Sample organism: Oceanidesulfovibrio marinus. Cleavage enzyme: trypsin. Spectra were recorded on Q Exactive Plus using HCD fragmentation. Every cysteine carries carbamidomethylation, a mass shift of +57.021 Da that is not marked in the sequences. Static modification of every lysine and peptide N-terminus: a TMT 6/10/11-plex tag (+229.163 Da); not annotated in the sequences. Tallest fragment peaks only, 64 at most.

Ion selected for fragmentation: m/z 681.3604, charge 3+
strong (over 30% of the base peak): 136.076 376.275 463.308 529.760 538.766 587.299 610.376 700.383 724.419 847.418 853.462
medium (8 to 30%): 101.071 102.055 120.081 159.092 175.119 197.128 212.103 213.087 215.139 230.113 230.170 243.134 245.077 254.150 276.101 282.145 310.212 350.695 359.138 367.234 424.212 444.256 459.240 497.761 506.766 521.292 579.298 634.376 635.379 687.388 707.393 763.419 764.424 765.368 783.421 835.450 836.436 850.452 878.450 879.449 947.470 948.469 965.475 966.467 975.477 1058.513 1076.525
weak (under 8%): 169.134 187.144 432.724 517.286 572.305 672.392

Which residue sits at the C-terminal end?
K = lysine.

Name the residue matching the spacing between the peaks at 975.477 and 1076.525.
The gap comes to 101.048. The residue that fits is threonine (T), residue mass 101.048.

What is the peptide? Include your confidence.
NDQLM[Oxidation]QTLENFSK [high, 99%]

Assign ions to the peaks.
- 376.275: y1
- 463.308: y2
- 610.376: y3
- 724.419: y4
- 853.462: y5
- 459.240: b2
- 587.299: b3
- 700.383: b4
- 847.418: b5
- 975.477: b6
- 1076.525: b7
- 707.393: y4-17
- 835.450: y5-18
- 836.436: y5-17
- 783.421: y11-18(2+)
- 1058.513: b7-18
- 672.392: a4
- 187.144: TL-28 internal
- 197.128: TL-18 internal
- 212.103: QT-18 internal
- 215.139: TL internal
- 230.113: QT internal
- 243.134: LE internal
- 276.101: M[Oxidation]Q internal
- 101.071: imm Q
- 102.055: imm E
- 120.081: imm F
- 230.170: intact tag

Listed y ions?
y1, y2, y3, y4 and y5.

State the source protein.
VCBS repeat-containing protein (E8L03_15220, A0ABX6NKH0), residues 133 to 145 (shared; other genes: 1).